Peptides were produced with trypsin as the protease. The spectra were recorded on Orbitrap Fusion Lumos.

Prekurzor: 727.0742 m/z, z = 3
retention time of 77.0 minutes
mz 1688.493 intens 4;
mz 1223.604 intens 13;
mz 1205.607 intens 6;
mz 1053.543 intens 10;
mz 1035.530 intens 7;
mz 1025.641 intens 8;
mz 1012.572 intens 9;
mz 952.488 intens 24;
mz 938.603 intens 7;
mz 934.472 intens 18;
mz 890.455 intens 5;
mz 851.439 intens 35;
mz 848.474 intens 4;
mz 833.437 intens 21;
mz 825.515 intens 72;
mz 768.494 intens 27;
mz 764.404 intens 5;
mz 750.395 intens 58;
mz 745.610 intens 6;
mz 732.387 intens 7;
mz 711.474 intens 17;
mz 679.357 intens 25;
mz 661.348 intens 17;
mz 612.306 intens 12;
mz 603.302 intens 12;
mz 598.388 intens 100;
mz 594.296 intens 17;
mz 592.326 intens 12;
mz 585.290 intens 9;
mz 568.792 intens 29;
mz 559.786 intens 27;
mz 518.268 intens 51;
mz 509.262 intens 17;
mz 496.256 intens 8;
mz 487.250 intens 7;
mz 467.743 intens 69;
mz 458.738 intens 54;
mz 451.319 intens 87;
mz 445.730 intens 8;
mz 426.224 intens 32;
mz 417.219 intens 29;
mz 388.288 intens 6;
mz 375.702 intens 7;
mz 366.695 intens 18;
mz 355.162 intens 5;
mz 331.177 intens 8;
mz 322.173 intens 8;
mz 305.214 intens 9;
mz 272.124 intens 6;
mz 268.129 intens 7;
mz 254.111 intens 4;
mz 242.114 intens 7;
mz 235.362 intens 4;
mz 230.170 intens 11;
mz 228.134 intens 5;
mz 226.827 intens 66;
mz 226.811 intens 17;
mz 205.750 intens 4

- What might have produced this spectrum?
  (+304.21)-DATSATTTTSLGGLFK(+304.21)
Conf.: 0.99

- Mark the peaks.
  228.13 -> int. LGG | 305.21 -> tag ion | 451.32 -> y1 | 592.33 -> b3 | 598.39 -> y2 | 661.35 -> b4-H2O | 679.36 -> b4 | 711.47 -> y3 | 732.39 -> b5-H2O | 750.40 -> b5 | 768.49 -> y4 | 825.52 -> y5 | 833.44 -> b6-H2O | 851.44 -> b6 | 934.47 -> b7-H2O | 938.60 -> y6 | 952.49 -> b7 | 1025.64 -> y7 | 1035.53 -> b8-H2O | 1053.54 -> b8 | 1223.60 -> b10-H2O

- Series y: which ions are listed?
  y1, y2, y3, y4, y5, y6 and y7.